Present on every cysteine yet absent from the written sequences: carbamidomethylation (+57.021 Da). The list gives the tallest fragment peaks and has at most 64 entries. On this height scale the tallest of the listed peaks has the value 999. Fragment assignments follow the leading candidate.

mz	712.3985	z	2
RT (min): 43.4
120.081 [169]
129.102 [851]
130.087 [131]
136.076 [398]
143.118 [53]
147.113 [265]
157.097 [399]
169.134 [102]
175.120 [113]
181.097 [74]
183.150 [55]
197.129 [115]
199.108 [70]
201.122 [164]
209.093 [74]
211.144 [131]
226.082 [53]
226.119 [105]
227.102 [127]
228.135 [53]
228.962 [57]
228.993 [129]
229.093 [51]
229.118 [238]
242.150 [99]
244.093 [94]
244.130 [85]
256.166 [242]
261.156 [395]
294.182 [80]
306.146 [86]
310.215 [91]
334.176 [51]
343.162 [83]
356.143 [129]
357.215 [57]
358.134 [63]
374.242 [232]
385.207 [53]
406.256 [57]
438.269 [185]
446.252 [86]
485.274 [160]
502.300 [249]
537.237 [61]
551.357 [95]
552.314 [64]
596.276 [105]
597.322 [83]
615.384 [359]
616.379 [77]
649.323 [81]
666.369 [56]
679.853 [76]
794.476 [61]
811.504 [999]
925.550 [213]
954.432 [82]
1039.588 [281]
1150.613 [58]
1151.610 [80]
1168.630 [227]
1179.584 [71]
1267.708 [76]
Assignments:
- 147.113: y1
- 261.156: y2
- 374.242: y3
- 502.300: y4
- 615.384: y5
- 811.504: y7
- 406.256: y7^2+
- 925.550: y8
- 1039.588: y9
- 1168.630: y10
- 1267.708: y11
- 157.097: b2
- 256.166: b3
- 385.207: b4
- 130.087: y1-NH3
- 244.130: y2-NH3
- 357.215: y3-NH3
- 485.274: y4-NH3
- 794.476: y7-NH3
- 1150.613: y10-H2O
- 1151.610: y10-NH3
- 596.276: b6-NH3
- 129.102: a2
- 169.134: internal PV-CO
- 197.129: internal PV
- 201.122: internal VE-CO
- 226.082: internal EN-H2O
- 228.135: internal IN
- 229.093: internal NN
- 229.118: internal VE
- 242.150: internal LQ
- 244.093: internal EN
- 310.215: internal PVL
- 343.162: internal VEN
- 358.134: internal ENN
- 438.269: internal PVLQ
- 551.357: internal PVLQI
Ranking:
1. GVVENNPVLQINK [very strong]
Mods: none | Elemental formula: C62H106N18O20 | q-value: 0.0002 | Precursor neutral mass: 1422.782 Da

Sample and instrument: The sample: organism: Metallosphaera javensis and Candidatus Micrarchaeota ARM-1; material: whole cells; treatment: co-culture with symbiont ARM-1. Protease used: trypsin. How were the spectra acquired? On Orbitrap Exploris 480, using HCD.